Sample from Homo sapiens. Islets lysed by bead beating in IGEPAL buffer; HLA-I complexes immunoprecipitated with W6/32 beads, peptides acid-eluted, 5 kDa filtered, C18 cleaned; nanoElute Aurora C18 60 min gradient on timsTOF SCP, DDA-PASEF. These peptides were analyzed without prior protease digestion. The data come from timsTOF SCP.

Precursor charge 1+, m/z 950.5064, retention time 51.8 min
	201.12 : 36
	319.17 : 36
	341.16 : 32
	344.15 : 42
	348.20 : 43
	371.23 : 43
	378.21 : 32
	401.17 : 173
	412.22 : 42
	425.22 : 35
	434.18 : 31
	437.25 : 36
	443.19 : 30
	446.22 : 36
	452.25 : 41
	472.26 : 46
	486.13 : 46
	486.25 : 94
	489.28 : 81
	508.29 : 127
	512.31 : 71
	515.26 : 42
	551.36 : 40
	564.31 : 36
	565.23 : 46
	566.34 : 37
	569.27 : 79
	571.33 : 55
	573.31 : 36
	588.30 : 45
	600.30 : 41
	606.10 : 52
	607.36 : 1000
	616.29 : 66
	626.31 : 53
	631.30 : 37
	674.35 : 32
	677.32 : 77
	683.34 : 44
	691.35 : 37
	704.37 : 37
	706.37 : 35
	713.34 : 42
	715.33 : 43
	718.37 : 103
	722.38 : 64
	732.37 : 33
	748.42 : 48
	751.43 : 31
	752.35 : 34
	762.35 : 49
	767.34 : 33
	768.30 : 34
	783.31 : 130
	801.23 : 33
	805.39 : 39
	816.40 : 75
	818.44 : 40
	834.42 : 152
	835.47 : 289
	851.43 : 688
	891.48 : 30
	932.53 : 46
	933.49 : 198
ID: DIDGIYRV 99%
Modified residues: none
Molecular formula: C42H67N11O14
Calculated mass: 949.4869 Da
Mass error: +12.9 ppm
Bonds covered: 6 of 7
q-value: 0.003
Taxon: Homo sapiens
Stretches of unproven order: R7-V8
Fragment ions:
	201.12 : 36 a2
	319.17 : 36 none
	341.16 : 32 none
	344.15 : 42 b3
	348.20 : 43 none
	371.23 : 43 none
	378.21 : 32 none
	401.17 : 173 b4
	412.22 : 42 none
	425.22 : 35 none
	434.18 : 31 none
	437.25 : 36 y3
	443.19 : 30 none
	446.22 : 36 none
	452.25 : 41 none
	472.26 : 46 none
	486.13 : 46 none
	486.25 : 94 none
	489.28 : 81 none
	508.29 : 127 none
	512.31 : 71 none
	515.26 : 42 none
	551.36 : 40 none
	564.31 : 36 none
	565.23 : 46 none
	566.34 : 37 none
	569.27 : 79 none
	571.33 : 55 none
	573.31 : 36 none
	588.30 : 45 none
	600.30 : 41 none
	606.10 : 52 none
	607.36 : 1000 y5
	616.29 : 66 none
	626.31 : 53 none
	631.30 : 37 none
	674.35 : 32 none
	677.32 : 77 b6
	683.34 : 44 none
	691.35 : 37 none
	704.37 : 37 y6-H2O
	706.37 : 35 none
	713.34 : 42 none
	715.33 : 43 none
	718.37 : 103 none
	722.38 : 64 y6
	732.37 : 33 none
	748.42 : 48 none
	751.43 : 31 none
	752.35 : 34 none
	762.35 : 49 none
	767.34 : 33 none
	768.30 : 34 none
	783.31 : 130 none
	801.23 : 33 none
	805.39 : 39 none
	816.40 : 75 b7-NH3
	818.44 : 40 y7-NH3
	834.42 : 152 none
	835.47 : 289 y7
	851.43 : 688 none
	891.48 : 30 none
	932.53 : 46 none
	933.49 : 198 none